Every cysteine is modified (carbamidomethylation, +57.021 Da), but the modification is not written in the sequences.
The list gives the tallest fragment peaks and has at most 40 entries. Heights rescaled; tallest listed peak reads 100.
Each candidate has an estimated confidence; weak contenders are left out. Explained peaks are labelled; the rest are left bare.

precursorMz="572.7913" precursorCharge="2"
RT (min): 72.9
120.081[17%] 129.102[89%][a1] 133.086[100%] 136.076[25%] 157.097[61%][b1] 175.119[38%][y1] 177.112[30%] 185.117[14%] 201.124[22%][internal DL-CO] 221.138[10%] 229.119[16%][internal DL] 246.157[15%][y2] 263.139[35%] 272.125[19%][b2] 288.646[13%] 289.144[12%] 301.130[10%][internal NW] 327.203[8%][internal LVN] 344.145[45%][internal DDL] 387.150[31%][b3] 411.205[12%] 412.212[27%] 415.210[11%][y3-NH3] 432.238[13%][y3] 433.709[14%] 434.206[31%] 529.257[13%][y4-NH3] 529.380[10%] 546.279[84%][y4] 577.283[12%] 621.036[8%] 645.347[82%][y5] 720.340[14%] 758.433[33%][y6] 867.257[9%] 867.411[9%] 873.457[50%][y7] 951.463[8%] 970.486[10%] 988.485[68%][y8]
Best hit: [Carbamyl]-LDDLVNWAR
Match probability: 99%
Explained intensity: 63%
Cleavages seen: 8 of 8
Protein: NADH dehydrogenase [ubiquinone] iron-sulfur protein 7, mitochondrial (NDUFS7, O75251)
Location: 67-75
Observed mass: 1143.568 Da

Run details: The material is from Homo sapiens. Conditions of this sample: clinical group: histologically normal; time: adult; material: monocytes; extract: basic reversed-phase peptide fractionation; method: basic reversed-phase fractionation, LTQ Orbitrap Elite; fraction: 20. Digestion protease: trypsin. Method used for fragmentation: HCD.